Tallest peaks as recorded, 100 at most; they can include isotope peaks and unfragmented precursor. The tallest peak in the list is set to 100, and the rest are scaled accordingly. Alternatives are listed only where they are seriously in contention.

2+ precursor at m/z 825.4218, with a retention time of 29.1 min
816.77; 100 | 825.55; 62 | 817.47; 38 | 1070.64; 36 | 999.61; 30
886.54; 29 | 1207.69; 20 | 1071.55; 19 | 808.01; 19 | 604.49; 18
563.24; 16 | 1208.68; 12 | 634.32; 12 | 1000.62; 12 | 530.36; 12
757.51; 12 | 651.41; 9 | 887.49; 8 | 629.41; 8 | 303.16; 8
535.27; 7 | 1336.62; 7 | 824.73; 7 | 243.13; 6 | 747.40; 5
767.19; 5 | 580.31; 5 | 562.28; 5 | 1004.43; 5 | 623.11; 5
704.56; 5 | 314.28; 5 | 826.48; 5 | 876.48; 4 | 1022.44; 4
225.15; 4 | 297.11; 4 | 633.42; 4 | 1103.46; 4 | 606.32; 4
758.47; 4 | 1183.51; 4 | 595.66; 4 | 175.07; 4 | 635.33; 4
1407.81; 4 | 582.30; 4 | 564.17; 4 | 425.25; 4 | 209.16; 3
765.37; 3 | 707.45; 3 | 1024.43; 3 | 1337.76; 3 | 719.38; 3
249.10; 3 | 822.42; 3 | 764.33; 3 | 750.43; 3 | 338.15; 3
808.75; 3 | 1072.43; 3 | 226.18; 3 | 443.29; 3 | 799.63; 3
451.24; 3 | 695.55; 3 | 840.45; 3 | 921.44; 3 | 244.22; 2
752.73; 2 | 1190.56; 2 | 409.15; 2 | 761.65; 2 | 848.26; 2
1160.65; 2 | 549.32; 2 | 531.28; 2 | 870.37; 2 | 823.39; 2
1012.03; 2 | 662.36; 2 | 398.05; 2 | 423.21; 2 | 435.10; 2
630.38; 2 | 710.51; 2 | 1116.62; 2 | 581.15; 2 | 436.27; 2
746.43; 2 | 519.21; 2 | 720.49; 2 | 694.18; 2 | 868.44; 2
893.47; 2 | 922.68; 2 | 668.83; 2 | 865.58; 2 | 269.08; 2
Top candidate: QNAEHAIEQVGGQLR [firm]
Formula: C68H112N24O24; Precursor mass error: +0.6 ppm; Matched intensity: 61%; Precursor neutral mass: 1648.829 Da; Residues the ladder does not order: Q1-N2, G11-L14
Peak assignments: 175.07 = y1+, 530.36 = y5+, 629.41 = y6+, 757.51 = y7+, 886.54 = y8+, 999.61 = y9+, 1070.64 = y10+, 1207.69 = y11+, 604.49 = y11++, 1407.81 = y13+, 243.13 = b2+, 314.28 = b3+, 443.29 = b4+, 580.31 = b5+, 651.41 = b6+, 764.33 = b7+, 893.47 = b8+, 225.15 = b2-H2O+, 297.11 = b3-NH3+, 425.25 = b4-H2O+, 562.28 = b5-H2O+, 563.24 = b5-NH3+, 633.42 = b6-H2O+, 634.32 = b6-NH3+, 746.43 = b7-H2O+, 747.40 = b7-NH3+, 876.48 = b8-NH3+, 1004.43 = b9-NH3+, 1103.46 = b10-NH3+, 1160.65 = b11-NH3+, 816.77 = precursor-H2O++, 531.28 = y5+ iso1, 564.17 = b5-NH3+ iso1, 581.15 = b5+ iso1, 630.38 = y6+ iso1, 635.33 = b6-NH3+ iso1, 758.47 = y7+ iso1, 887.49 = y8+ iso1, 1000.62 = y9+ iso1, 1071.55 = y10+ iso1, 1208.68 = y11+ iso1

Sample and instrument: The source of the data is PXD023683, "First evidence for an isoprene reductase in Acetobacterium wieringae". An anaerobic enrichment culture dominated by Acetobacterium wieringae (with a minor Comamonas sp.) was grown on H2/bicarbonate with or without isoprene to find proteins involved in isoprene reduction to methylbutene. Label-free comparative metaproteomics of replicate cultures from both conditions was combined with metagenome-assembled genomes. Recorded for this sample: organism: enrichment culture (Acetobacterium wieringae and Comamonas sp.); material: cells; medium: H2/bicarbonate minimal medium; treatment: no isoprene; time: 10 days. The proteins were cleaved with trypsin. The mass spectrometer used was Orbitrap Fusion Lumos, with HCD as the fragmentation method. MS2 resolution: low (0.5 m/z tolerance).